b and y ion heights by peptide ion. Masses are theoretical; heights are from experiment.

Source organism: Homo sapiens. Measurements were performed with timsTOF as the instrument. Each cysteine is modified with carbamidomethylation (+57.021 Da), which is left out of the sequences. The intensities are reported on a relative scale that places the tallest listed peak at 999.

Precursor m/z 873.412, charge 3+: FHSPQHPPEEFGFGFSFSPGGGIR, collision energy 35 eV
372.167 583 b3+
459.267 256 y5+
556.320 464 y6+
593.767 519 b10++
643.320 503 y13++
643.352 576 y7+
667.302 631 b11++
695.812 567 b12++
734.337 424 b6+
769.347 480 b13++
790.421 527 y8+
871.392 775 b15++
877.453 328 y9+
914.908 999 b16++
942.949 719 y18++
988.442 567 b17++
1011.479 464 y19++
1031.958 192 b18++
1081.542 543 y11+
1167.551 488 y22++
1186.528 80 b10+
1561.743 464 y15+

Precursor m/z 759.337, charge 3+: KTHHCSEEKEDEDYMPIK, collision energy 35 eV
569.259 509 b9++
634.297 628 y10++
698.819 999 y11++
895.423 408 y7+
955.401 502 y15++
960.380 377 b15++
1009.416 339 b8+
1010.450 635 y8+
1139.493 258 y9+

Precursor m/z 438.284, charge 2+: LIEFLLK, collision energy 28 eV
260.197 690 y2+
356.218 885 b3+
373.281 747 y3+
503.286 577 b4+
520.349 723 y4+
649.392 999 y5+
762.476 918 y6+

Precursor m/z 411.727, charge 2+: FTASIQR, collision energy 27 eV
303.178 318 y2+
416.262 136 y3+
503.294 433 y4+
574.331 999 y5+
675.378 957 y6+